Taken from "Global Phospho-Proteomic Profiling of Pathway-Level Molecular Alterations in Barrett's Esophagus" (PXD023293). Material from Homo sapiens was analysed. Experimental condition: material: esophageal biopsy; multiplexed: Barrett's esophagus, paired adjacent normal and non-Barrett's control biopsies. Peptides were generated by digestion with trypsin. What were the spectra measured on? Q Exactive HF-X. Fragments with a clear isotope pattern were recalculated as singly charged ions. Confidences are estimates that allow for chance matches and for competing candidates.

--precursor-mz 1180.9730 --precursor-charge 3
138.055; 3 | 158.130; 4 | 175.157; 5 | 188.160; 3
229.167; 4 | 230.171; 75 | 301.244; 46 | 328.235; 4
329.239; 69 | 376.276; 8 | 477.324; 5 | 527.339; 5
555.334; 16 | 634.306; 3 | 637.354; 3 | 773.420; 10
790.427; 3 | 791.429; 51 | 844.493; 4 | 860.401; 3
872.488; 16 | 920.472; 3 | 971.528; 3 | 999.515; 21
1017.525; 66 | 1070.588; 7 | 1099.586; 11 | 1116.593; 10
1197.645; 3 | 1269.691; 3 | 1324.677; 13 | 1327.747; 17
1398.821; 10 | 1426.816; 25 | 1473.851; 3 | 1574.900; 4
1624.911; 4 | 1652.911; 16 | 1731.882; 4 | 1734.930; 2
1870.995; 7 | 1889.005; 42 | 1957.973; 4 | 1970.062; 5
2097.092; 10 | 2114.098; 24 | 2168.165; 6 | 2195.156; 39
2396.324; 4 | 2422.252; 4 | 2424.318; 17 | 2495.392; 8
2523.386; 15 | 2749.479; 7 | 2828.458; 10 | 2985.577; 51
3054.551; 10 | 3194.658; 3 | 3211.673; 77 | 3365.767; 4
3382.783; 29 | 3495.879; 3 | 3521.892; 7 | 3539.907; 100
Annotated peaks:
376.28: y1
477.32: y2
637.35: y3
791.43: y5
920.47: y6
1017.53: y7
1116.59: y8
1473.85: y9
1574.90: y10
1734.93: y11
1889.01: y13
329.24: b1
555.33: b3
1327.75: b8
1426.82: b9
1652.91: b11
773.42: y5-H2O
999.52: y7-H2O
1871.00: y13-H2O
2097.09: y15-H2O
3194.66: y23-H2O
301.24: a1
527.34: a3
1398.82: a9
1624.91: a11
872.49: int(PGC[Carbamidomethyl]TK[TMT6plex]V)
230.17: tag ion
Interpretation: [TMT6plex]-VPEPGC[Carbamidomethyl]TK[TMT6plex]VPEPGC[Carbamidomethyl]TK[TMT6plex]VPEPGC[Carbamidomethyl]TK[TMT6plex]
Chance of being right: 99%
Formula: C143[13C]16H262N34[15N]4O45S3
Calculated mass: 3539.8962 Da
Precursor mass error: +0.3 ppm
From protein: Small proline-rich protein 3 (SPRR3, Q9UBC9)
Residues: 61-84
Protein's organism: Homo sapiens
Measured neutral mass: 3539.897 Da